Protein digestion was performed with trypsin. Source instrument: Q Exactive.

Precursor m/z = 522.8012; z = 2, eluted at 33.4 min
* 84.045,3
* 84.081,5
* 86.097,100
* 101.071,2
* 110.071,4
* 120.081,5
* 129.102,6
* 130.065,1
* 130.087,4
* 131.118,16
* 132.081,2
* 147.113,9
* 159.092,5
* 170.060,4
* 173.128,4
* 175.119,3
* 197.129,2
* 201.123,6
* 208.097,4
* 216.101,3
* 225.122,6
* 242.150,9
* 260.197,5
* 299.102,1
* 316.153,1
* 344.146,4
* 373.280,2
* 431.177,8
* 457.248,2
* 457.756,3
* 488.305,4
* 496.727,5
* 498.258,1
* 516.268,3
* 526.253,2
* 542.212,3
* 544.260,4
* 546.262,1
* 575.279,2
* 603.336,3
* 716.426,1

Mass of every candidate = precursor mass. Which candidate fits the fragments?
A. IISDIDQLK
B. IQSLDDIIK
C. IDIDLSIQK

B (IQSLDDIIK). Matched b and y ions per candidate: 2 for A, 7 for B and 1 for C.

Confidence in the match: 99%
Assignments:
Q-NH3 immonium 84.045
K-NH3 immonium 84.081
L/I immonium 86.097
Q immonium 101.071
y1-H2O 129.102
y1-NH3 130.087
y1 147.113
SL-CO internal 173.128
SL internal 201.123
b2-NH3 225.122
b2 242.150
y2 260.197
LDD internal 344.146
y3 373.280
SLDD internal 431.177
y8-H2O²⁺ 457.248
y4 488.305
y5 603.336
y6 716.426